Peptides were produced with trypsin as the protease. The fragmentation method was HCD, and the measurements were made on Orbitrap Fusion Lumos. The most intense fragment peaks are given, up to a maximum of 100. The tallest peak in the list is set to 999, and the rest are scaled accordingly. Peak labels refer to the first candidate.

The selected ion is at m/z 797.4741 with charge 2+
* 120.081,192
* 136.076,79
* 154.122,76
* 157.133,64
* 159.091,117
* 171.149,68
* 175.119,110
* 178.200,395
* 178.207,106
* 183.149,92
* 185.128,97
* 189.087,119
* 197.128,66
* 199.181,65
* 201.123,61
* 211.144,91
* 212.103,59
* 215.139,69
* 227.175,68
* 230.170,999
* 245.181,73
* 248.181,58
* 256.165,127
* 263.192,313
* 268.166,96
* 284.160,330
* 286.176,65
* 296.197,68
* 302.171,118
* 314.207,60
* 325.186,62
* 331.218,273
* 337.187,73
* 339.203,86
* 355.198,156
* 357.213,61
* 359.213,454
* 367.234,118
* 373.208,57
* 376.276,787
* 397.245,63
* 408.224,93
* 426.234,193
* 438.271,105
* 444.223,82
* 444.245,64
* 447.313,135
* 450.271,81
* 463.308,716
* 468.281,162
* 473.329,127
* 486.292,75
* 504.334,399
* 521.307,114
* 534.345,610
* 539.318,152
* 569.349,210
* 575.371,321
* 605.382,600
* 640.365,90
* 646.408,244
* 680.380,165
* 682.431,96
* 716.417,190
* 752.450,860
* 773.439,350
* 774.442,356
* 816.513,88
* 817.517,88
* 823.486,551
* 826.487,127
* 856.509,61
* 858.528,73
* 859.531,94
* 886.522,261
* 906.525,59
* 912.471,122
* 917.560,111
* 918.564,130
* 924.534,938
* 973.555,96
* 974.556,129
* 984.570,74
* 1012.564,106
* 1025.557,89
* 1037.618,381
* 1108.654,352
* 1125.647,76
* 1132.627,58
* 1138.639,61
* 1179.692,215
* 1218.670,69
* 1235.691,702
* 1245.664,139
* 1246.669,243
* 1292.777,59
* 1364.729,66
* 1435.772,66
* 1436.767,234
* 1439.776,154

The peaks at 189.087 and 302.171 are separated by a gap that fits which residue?
The gap amounts to 113.084; the matching residue is leucine or isoleucine (L/I) at residue mass 113.084.

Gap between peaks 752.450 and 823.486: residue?
Gap: 71.036 | Match: alanine (A) | Residue mass: 71.037

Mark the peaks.
376.276: y(1) +K(tmt); 463.308: y(2) +S; 534.345: y(3) +A; 605.382: y(4) +A; 752.450: y(5) +F; 823.486: y(6) +A; 924.534: y(7) +T; 1037.618: y(8) +I; 1108.654: y(9) +A; 1179.692: y(10) +A; 1292.777: y(11) +L; 189.087: b(2) +TS; 302.171: b(3) +I; 486.292: b(5) +LA; 1218.670: b(13); 906.525: y(7)-H2O; 284.160: b(3)-H2O; 397.245: b(4)-H2O; 468.281: b(5)-H2O; 539.318: b(6)-H2O; 256.165: internal-LAA; 268.166: internal-AIT-H2O; 286.176: internal-AIT; 296.197: internal-SIL-H2O; 314.207: internal-SIL; 357.213: internal-AAIT; 120.081: Imm-F; 230.170: whole tag

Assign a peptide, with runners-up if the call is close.
* TSILAAITAFAASK(tmt) (0.99)

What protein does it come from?
Aldehyde oxidase 1 (Aox1, O54754), residues 809 to 822.

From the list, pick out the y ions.
y1, y2, y3, y4, y5, y6, y7, y8, y9, y10 and y11.

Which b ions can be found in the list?
b2, b3, b5 and b13.